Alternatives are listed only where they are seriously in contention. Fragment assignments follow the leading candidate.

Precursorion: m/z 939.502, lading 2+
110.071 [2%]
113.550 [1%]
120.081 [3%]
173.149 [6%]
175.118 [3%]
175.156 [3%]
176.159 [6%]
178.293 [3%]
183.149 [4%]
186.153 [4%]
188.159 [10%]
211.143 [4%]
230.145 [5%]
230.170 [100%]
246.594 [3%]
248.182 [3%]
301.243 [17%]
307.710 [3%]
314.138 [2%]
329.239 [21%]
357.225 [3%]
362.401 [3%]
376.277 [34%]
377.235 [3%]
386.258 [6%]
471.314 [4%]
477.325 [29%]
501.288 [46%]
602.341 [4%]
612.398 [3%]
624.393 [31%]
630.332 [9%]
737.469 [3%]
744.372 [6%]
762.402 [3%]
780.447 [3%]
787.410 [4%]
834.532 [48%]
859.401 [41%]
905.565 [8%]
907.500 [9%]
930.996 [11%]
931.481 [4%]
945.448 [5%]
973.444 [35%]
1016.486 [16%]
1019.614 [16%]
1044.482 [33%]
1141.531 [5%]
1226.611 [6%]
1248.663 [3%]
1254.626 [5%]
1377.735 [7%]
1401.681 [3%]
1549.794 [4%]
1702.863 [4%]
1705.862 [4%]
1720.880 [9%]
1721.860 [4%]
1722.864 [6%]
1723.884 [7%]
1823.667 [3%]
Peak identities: y1 = 376.277, y2 = 477.325, y3 = 624.393, y4 = 737.469, y5 = 834.532, y6 = 905.565, y7 = 1019.614, y9 = 1248.663, y10 = 1377.735, y12 = 1549.794, b1 = 329.239, b2 = 386.258, b3 = 501.288, b4 = 630.332, b5 = 744.372, b6 = 859.401, b7 = 973.444, b8 = 1044.482, b9 = 1141.531, b10 = 1254.626, b11 = 1401.681, a1 = 301.243, a7 = 945.448, a8 = 1016.486, precursor-NH3^2 = 930.996, internal PI-CO = 183.149, internal PI = 211.143, immonium F = 120.081, cleaved tag = 230.170
Proposed sequence: [TMT6plex]-VGDENDNAPIFTK[TMT6plex] [very strong]
PTMs: a TMT 6/10/11-plex tag on the N-terminus and a TMT 6/10/11-plex tag on K13
Molecular formula: C77[13C]8H134N18[15N]2O27
Calculated monoisotopic mass: 1876.9936 Da
Bonds covered: 12 of 12
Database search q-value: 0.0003
Protein: Protocadherin-8 (Pcdh8, Q7TSK3)
Position in protein: 487-499
Organism: Mus musculus
Order taken from the database: none

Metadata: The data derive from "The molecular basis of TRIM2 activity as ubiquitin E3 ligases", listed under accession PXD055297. The study covers Homo sapiens and Mus musculus. The study identifies ubiquitination substrates of the E3 ligase TRIM2 with ubiquitin-specific proximity labelling and TMT proteomics in transfected HEK293-T cells, maps TMEM106B ubiquitination sites and interactors, and profiles the full proteome of wild type versus TRIM2/TRIM3 double knockout mouse stem cell-derived neurons. Experimental condition: method: TMT isobaric labelling, high pH reversed-phase fractionation, nanoLC-MS/MS DDA; fraction: fraction 10. Proteins were proteolysed with trypsin. Fragmentation: HCD.